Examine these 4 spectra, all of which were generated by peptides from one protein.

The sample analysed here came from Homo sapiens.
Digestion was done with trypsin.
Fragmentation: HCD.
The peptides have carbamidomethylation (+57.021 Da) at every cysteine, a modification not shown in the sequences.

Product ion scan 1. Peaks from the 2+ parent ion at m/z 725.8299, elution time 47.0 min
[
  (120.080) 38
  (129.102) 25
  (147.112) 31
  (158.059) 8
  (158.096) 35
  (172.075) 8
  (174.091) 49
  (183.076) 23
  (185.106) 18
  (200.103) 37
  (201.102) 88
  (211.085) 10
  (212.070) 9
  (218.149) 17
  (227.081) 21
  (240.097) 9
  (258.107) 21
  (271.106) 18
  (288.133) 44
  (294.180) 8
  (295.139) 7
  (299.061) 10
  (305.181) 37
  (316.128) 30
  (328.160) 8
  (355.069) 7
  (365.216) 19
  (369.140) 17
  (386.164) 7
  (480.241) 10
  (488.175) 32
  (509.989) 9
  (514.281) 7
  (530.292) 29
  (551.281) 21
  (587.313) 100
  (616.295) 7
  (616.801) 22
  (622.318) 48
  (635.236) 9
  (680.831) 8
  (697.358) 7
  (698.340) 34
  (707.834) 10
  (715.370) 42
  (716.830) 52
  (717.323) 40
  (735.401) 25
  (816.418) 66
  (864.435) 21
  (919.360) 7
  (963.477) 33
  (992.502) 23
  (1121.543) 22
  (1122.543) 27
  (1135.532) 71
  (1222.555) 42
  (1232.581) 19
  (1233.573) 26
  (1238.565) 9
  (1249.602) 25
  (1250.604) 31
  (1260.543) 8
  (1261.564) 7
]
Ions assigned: 120.08 immonium F | 129.10 y1-H2O | 147.11 y1 | 201.10 a1 | 218.15 y2 | 288.13 a2 | 305.18 y3 | 316.13 b2 | 488.18 b4 | 530.29 y5 | 587.31 y6 | 697.36 y7-H2O | 698.34 y7-NH3 | 715.37 y7 | 716.83 precursor-H2O(2+) | 717.32 precursor-NH3(2+) | 816.42 y8 | 963.48 y9 | 1135.53 y11 | 1222.56 y12
Proposed peptides: {"[Acetyl]-WSGDFTQGPQSAK": "99%"}

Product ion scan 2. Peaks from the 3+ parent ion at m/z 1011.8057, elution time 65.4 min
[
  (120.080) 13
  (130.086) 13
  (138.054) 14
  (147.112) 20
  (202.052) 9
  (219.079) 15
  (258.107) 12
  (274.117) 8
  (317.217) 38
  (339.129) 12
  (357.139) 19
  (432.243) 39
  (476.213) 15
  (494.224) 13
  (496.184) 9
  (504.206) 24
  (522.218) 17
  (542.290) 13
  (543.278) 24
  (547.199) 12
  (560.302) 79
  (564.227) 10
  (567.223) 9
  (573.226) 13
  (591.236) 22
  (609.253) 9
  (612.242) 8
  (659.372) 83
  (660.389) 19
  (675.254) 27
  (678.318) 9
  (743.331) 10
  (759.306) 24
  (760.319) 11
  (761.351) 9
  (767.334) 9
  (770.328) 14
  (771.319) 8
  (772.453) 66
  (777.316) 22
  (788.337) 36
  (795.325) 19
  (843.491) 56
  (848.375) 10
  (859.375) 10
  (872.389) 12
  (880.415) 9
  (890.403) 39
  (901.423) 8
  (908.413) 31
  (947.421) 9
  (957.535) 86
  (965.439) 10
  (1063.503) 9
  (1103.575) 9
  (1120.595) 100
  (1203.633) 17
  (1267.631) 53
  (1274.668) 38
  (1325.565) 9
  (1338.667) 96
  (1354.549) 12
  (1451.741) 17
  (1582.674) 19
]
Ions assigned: 120.08 immonium F | 130.09 y1-NH3 | 147.11 y1 | 219.08 internal-AM[Oxidation] | 258.11 internal-EQ | 274.12 internal-SW | 317.22 y3 | 357.14 b4-H2O | 432.24 y4 | 494.22 a5 | 496.18 internal-AM[Oxidation]YN | 504.21 b5-H2O | 522.22 b5 | 542.29 y5-H2O | 543.28 y5-NH3 | 560.30 y5 | 591.24 b6-H2O | 609.25 b6 | 659.37 y6 | 767.33 a7 | 772.45 y7 | 777.32 b7-H2O | 795.33 b7 | 843.49 y8 | 880.42 a8 | 890.40 b8-H2O | 908.41 b8 | 947.42 b9-H2O | 957.54 y9 | 965.44 b9 | 1063.50 y20(2+) | 1103.58 y10-NH3 | 1120.60 y10 | 1203.63 y11-CH4SO | 1267.63 y11 | 1274.67 y12-CH4SO | 1325.57 b13 | 1338.67 y12 | 1451.74 y13 | 1582.67 b15
Proposed peptides: {"ETSGFSWLGGSSEEQIAM[Oxidation]YNALVQDGIK": "99%"}

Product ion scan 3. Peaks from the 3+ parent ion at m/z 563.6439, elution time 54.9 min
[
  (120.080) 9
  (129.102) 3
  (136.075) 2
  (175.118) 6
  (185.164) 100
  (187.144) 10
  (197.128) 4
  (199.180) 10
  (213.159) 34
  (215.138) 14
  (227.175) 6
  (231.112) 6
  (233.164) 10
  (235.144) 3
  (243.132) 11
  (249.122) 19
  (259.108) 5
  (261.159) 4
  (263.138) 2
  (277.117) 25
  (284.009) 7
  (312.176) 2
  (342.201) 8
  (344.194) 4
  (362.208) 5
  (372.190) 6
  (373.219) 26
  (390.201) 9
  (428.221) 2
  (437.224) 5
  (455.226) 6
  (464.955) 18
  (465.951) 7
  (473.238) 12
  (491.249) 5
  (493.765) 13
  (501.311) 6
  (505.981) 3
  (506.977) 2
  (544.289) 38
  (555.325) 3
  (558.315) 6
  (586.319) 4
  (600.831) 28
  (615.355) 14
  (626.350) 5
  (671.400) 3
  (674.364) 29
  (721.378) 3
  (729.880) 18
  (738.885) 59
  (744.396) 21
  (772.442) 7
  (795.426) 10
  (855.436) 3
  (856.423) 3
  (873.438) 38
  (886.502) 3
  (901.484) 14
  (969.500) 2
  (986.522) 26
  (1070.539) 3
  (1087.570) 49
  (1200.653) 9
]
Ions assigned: 120.08 immonium F | 175.12 y1 | 185.16 a2 | 187.14 internal-IT-CO | 197.13 internal-IT-H2O | 213.16 b2 | 215.14 internal-IT | 233.16 internal-FI-CO | 243.13 internal-IE | 249.12 internal-EF-CO | 259.11 internal-EF-H2O | 261.16 internal-FI | 277.12 internal-EF | 342.20 b3 | 344.19 internal-FIT-H2O | 362.21 internal-FIT | 372.19 internal-IEF-H2O | 373.22 y3 | 390.20 internal-IEF | 428.22 y7-H2O(2+) | 437.22 y7(2+) | 491.25 internal-EFIT | 493.77 y8(2+) | 501.31 y4 | 544.29 y9(2+) | 600.83 y10(2+) | 615.36 y5 | 674.36 y11(2+) | 729.88 y12-H2O(2+) | 738.89 y12(2+) | 744.40 y6 | 795.43 y13(2+) | 855.44 y7-H2O | 873.44 y7 | 969.50 y8-NH3 | 986.52 y8 | 1070.54 y9-NH3 | 1087.57 y9 | 1200.65 y10
Proposed peptides: {"VIEFITLEENKPTR": "99%"}

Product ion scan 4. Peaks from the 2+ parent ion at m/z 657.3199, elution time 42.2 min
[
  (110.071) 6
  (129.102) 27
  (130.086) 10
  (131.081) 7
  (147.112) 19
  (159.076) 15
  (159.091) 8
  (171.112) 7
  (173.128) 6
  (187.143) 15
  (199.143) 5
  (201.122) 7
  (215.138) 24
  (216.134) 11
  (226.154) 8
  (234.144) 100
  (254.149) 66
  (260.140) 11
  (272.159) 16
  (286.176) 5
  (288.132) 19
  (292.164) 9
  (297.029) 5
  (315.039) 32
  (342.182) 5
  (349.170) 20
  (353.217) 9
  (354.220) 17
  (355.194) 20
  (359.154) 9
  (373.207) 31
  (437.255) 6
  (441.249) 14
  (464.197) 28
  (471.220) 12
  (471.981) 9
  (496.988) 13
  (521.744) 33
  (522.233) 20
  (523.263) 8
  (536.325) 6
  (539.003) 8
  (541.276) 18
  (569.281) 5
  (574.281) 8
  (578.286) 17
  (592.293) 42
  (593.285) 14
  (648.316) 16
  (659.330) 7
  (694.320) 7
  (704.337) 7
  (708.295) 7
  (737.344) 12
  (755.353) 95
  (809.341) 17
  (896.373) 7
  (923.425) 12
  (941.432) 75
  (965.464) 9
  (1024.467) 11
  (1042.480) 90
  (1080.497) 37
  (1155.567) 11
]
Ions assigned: 129.10 y1-H2O | 130.09 y1-NH3 | 131.08 a2 | 147.11 y1 | 159.08 b2 | 159.09 immonium W | 187.14 internal-TI-CO | 215.14 internal-TI | 216.13 y2-H2O | 234.14 y2 | 254.15 b3-H2O | 260.14 internal-TW-CO | 272.16 b3 | 288.13 internal-TW | 292.16 internal-YK | 349.17 y3 | 355.19 b4-H2O | 359.15 internal-KDD | 373.21 b4 | 464.20 y4 | 471.22 y7(2+) | 521.74 y8(2+) | 541.28 b5-H2O | 569.28 y9-H2O(2+) | 574.28 y5-H2O | 578.29 y9(2+) | 592.29 y5 | 648.32 precursor-H2O(2+) | 704.34 b6-H2O | 737.34 y6-H2O | 755.35 y6 | 923.43 y7-H2O | 941.43 y7 | 965.46 b8 | 1024.47 y8-H2O | 1042.48 y8 | 1080.50 b9 | 1155.57 y9
Proposed peptides: {"GTITWYKDDSK": "99%"}

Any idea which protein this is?
Interleukin-1 receptor type 1 (IL1R1, P14778).

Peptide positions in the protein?
GTITWYKDDSK (53-63), VIEFITLEENKPTR (212-225), ETSGFSWLGGSSEEQIAMYNALVQDGIK (457-484), WSGDFTQGPQSAK (515-527).

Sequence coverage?
66 of 569 residues; coverage 12%.